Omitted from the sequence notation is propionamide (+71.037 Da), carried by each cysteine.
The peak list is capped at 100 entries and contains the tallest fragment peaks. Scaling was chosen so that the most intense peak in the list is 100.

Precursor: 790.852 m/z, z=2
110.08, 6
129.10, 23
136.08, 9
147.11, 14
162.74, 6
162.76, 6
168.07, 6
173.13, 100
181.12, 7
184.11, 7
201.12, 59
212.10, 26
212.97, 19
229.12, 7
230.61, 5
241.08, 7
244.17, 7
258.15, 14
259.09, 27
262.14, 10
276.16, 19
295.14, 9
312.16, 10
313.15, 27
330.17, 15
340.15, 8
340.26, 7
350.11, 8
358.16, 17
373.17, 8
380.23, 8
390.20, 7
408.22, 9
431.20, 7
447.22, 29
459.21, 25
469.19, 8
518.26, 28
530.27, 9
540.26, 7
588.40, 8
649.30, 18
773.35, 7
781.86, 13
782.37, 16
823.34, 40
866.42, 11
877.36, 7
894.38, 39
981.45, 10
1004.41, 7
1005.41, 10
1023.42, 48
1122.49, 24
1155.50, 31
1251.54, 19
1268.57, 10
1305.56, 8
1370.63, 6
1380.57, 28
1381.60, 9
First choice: TVEEVEACMAGQDK
P(correct): 99%
Modifications: only the fixed ones
Chemical formula: C63H105N17O26S2
Calculated monoisotopic mass: 1579.6858 Da
Matched intensity: 64%
Protein: Xaa-Pro dipeptidase (PEPD, A0AAA9U062)
Order not fixed by the main ion series: T1-V2
Identified fragments:
mz,ion
147.11,y1
262.14,y2
390.20,y3
447.22,y4
518.26,y5
649.30,y6
823.34,y7
894.38,y8
1023.42,y9
1122.49,y10
1251.54,y11
1380.57,y12
201.12,b2
330.17,b3
459.21,b4
129.10,y1-H2O
373.17,y3-NH3
877.36,y8-NH3
1005.41,y9-H2O
312.16,b3-H2O
540.26,b5-H2O
173.13,a2
229.12,internal VE
241.08,internal EE-H2O
259.09,internal EE
340.15,internal VEE-H2O
358.16,internal VEE

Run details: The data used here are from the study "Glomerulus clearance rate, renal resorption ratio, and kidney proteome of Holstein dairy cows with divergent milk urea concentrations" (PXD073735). The sample derives from Bos taurus. Experimental condition: strain: German Holstein; material: kidney cortex and medulla; medium: total mixed ration, 15% crude protein. Enzymatic digestion was performed using trypsin. Spectra from Q Exactive HF.